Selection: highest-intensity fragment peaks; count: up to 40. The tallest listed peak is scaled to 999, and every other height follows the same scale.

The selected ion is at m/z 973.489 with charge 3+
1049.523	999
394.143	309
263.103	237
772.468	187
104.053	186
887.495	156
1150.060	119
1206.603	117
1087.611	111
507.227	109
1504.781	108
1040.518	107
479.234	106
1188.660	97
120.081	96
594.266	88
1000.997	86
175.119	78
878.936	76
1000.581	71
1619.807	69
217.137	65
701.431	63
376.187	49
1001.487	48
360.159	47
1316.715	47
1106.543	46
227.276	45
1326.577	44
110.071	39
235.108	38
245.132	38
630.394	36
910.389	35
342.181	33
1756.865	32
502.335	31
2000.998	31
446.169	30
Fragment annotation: y(1) at 175.119 | y(4) at 502.335 | y(5) at 630.394 | y(6) at 701.431 | y(7) at 772.468 | y(8) at 887.495 | y(9) at 1000.581 | y(10) at 1087.611 | y(11) at 1188.660 | y(12) at 1316.715 | y(14) at 1504.781 | y(15) at 1619.807 | y(16) at 1756.865 | y(16)^2 at 878.936 | y(18) at 2000.998 | y(18)^2 at 1000.997 | y(19)^2 at 1049.523 | y(20)^2 at 1106.543 | y(21)^2 at 1150.060 | y(22)^2 at 1206.603 | b(2) at 263.103 | b(3) at 394.143 | b(4) at 507.227 | y(19)-18^2 at 1040.518 | a(2) at 235.108 | a(4) at 479.234 | int. MI-28 at 217.137 | int. MI at 245.132 | int. PPF at 342.181 | int. DMI at 360.159 | int. PPFHD at 594.266 | M immonium at 104.053 | H immonium at 110.071 | F immonium at 120.081
First choice: FDMIISNPPFHDGMQTSLDAAQTLIR (confidence 0.90)
Calculated monoisotopic mass: 2917.4102 Da; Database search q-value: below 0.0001; Measured neutral mass: 2917.445 Da

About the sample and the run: Proteins were cut into peptides with trypsin. Fragmentation was carried out by HCD.